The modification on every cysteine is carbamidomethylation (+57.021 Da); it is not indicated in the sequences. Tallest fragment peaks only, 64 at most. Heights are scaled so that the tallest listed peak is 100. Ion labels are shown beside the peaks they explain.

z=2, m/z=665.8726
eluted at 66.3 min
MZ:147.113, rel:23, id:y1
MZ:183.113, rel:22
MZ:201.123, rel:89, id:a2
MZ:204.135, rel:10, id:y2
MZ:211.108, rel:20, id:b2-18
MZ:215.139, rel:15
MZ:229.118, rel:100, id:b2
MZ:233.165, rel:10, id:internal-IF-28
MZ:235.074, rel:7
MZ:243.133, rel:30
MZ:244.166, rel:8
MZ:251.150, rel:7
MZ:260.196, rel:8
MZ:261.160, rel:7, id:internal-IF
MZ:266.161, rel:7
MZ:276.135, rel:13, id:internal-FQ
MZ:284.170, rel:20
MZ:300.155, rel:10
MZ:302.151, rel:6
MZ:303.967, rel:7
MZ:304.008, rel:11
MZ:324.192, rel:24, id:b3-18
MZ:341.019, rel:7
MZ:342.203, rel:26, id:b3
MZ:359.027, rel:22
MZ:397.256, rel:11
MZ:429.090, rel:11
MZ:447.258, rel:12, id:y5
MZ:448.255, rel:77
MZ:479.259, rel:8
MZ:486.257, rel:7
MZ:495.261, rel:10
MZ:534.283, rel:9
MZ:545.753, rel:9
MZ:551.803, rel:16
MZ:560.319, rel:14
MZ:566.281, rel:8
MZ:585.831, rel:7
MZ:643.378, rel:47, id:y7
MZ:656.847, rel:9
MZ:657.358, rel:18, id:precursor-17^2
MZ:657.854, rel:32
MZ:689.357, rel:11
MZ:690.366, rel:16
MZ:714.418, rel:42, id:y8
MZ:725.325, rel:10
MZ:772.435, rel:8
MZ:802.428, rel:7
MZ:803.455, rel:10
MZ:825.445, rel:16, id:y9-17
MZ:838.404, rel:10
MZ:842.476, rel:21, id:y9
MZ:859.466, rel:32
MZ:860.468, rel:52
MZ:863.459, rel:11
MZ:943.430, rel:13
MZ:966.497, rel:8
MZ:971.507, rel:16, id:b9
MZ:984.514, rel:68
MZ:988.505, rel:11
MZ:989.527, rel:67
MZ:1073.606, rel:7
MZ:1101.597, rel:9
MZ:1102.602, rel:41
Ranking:
  EVIFQAPVSGVGK, probability 99%
Modifications: none
Precursor mass error: +1.0 ppm
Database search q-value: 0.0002
Protein's organism: Bos taurus
Measured neutral mass: 1329.731 Da
Order not fixed by the main ion series: E1-V2, P7-V8, G10-V11
Looks chimeric with: EVLEGLEYLHK, charge 2, m/z 665.36; its peaks: y2 (284.17), y3 (397.26), y4 (560.32), y7 (859.47), y8 (988.51), y9 (1101.60)

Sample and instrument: The sample was sourced from Bos taurus. The peptides result from digestion with trypsin. The instrument in this experiment was Q Exactive HF; ions were fragmented by HCD.